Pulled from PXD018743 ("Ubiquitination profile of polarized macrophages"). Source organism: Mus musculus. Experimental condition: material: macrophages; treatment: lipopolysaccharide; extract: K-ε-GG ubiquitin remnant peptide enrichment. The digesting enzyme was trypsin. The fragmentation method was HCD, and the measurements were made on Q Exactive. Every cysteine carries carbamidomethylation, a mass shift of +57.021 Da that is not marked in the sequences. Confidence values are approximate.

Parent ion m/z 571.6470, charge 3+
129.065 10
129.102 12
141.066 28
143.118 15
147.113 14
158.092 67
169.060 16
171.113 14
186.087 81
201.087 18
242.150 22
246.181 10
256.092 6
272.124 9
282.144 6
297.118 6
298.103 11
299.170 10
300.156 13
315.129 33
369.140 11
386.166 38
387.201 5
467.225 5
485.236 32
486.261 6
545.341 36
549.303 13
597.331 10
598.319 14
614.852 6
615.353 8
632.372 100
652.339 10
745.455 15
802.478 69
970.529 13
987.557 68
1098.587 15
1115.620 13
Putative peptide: NAEAVLQGQGLSGK(+114.04)VK
Posterior probability: 99%
Molecular formula: C72H125N23O25 | Calculated mass: 1711.9217 Da | Error: -1.5 ppm | Share of listed intensity explained: 92% | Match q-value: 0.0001 | Protein's organism: Mus musculus | Observed mass: 1711.919 Da | Residues the ladder does not order: N1-A2, G8-Q9, G13-K14
Interpreted peaks: y1-H2O = 129.10, internal-AV-CO = 143.12, y1 = 147.11, a2 = 158.09, b2-NH3 = 169.06, internal-AV = 171.11, b2 = 186.09, internal-AE = 201.09, internal-LQ = 242.15, y2 = 246.18, internal-AEA = 272.12, internal-EAV-H2O = 282.14, b3-H2O = 297.12, b3-NH3 = 298.10, internal-LQG = 299.17, internal-EAV = 300.16, b3 = 315.13, b4-NH3 = 369.14, b4 = 386.17, internal-SGK(+114.04) = 387.20, b5-H2O = 467.23, b5 = 485.24, y4 = 545.34, y10-H2O²⁺ = 549.30, b6 = 598.32, y11²⁺ = 614.85, y11²⁺ M+1 = 615.35, y5 = 632.37, y6 = 745.46, y7 = 802.48, y9-NH3 = 970.53, y9 = 987.56, y10-NH3 = 1098.59, y10 = 1115.62